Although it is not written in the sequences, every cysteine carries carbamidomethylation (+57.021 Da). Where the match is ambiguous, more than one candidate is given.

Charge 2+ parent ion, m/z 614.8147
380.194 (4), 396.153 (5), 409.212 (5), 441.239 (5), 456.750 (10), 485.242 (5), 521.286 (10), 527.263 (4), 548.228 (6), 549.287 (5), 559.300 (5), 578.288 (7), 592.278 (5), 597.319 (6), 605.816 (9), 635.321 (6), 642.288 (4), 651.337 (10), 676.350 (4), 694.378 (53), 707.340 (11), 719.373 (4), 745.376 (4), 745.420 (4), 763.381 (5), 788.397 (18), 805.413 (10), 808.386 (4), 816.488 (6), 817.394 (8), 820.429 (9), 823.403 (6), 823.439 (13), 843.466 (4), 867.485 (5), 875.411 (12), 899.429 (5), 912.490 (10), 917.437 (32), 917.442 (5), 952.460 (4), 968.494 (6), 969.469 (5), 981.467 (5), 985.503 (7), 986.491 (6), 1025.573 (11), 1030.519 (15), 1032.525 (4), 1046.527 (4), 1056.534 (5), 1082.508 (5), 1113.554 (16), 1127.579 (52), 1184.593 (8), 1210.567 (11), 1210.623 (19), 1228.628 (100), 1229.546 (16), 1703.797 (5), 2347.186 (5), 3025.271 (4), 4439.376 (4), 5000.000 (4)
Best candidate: TPIEHELFDK (prob. 99%)
Calculated mass: 1227.6136 Da
Precursor mass error: +1.1 ppm
Explained intensity: 45%
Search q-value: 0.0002
Order taken from the database: F8-D9
Labelled peaks: 380.194 (internal IEH) | 396.153 (internal EHE) | 409.212 (y3+) | 441.239 (b4+) | 527.263 (internal HELF) | 578.288 (b5+) | 605.816 (parent-H2O++) | 651.337 (y5+) | 707.340 (b6+) | 719.373 (internal PIEHEL) | 788.397 (y6+) | 820.429 (b7+) | 899.429 (y7-H2O+) | 917.437 (y7+) | 1030.519 (y8+) | 1082.508 (b9+) | 1127.579 (y9+) | 1228.628 (parent+)

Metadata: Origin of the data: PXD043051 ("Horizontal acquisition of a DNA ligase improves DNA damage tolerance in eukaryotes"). The origin of the sample is Adineta vaga. Recorded for this sample: material: whole animal soluble protein extract. The proteins were cleaved with trypsin. Acquisition instrument: timsTOF Pro.